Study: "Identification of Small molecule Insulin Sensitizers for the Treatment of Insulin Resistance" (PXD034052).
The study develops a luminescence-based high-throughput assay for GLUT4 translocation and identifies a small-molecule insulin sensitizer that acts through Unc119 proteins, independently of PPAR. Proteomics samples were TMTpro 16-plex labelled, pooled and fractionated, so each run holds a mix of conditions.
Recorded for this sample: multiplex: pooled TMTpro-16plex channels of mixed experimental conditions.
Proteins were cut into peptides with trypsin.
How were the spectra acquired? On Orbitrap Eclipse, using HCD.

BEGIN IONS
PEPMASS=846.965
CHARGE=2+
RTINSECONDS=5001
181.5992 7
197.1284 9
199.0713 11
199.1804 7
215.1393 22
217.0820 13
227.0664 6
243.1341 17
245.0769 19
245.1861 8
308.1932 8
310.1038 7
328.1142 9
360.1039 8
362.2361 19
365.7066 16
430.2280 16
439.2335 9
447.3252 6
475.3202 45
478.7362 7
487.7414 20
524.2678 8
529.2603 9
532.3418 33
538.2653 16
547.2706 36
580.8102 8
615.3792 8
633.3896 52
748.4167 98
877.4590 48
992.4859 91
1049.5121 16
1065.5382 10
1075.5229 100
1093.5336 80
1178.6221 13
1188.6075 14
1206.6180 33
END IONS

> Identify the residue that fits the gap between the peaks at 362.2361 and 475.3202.
Gap: 113.0841 | Match: leucine or isoleucine (L/I) | Residue mass: 113.0841

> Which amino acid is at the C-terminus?
Leucine or isoleucine, L/I.

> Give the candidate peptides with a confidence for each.
[TMTpro]-GLGTDEDTLIEIL (confident, 99%)

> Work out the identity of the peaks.
* 245.1861 = y2+
* 362.2361 = b1+
* 475.3202 = b2+
* 532.3418 = b3+
* 633.3896 = b4+
* 748.4167 = b5+
* 877.4590 = b6+
* 992.4859 = b7+
* 1093.5336 = b8+
* 1206.6180 = b9+
* 615.3792 = b4-H2O+
* 1075.5229 = b8-H2O+
* 1188.6075 = b9-H2O+
* 447.3252 = a2+
* 1065.5382 = a8+
* 1178.6221 = a9+
* 197.1284 = internal TL-H2O
* 199.0713 = internal TD-H2O
* 215.1393 = internal TL
* 217.0820 = internal TD
* 227.0664 = internal DE-H2O
* 243.1341 = internal IE
* 245.0769 = internal DE
* 360.1039 = internal DED

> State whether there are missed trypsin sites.
No, none.

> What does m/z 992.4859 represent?
m/z 992.4859 = b7+; the first 7 residues (GLGTDED), charge 1+.